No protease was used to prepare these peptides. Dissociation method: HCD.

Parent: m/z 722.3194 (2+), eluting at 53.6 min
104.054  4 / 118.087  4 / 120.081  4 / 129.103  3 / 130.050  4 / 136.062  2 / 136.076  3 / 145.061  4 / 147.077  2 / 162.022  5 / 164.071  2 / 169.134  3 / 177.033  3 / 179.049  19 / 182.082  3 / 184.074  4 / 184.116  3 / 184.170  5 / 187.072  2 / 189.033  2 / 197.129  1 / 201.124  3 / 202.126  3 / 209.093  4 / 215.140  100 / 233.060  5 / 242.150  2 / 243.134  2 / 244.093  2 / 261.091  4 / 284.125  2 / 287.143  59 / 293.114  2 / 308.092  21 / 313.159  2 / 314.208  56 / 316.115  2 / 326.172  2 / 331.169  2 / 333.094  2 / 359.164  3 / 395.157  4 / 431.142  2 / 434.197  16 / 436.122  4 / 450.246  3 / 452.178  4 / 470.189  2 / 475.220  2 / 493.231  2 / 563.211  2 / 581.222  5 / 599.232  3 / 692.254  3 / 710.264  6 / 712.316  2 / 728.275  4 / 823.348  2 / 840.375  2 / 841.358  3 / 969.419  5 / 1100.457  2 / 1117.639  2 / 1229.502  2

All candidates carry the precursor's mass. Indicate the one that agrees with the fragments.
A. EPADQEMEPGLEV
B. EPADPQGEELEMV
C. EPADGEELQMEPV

Answer: C

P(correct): 0.99
Peaks accounted for:
| m/z | ion |
|---|---|
| 104.054 | imm(M) |
| 118.087 | y1 |
| 197.129 | y2-H2O |
| 209.093 | b2-H2O |
| 215.140 | y2 |
| 244.093 | int. ADG |
| 284.125 | int. PAD |
| 316.115 | int. GEE |
| 326.172 | y3-H2O |
| 395.157 | b4-H2O |
| 431.142 | int. DGEE |
| 452.178 | b5-H2O |
| 470.189 | b5 |
| 475.220 | y4 |
| 581.222 | b6-H2O |
| 599.232 | b6 |
| 710.264 | b7-H2O |
| 728.275 | b7 |
| 823.348 | b8-H2O |
| 841.358 | b8 |
| 969.419 | b9 |
| 1100.457 | b10 |
| 1229.502 | b11 |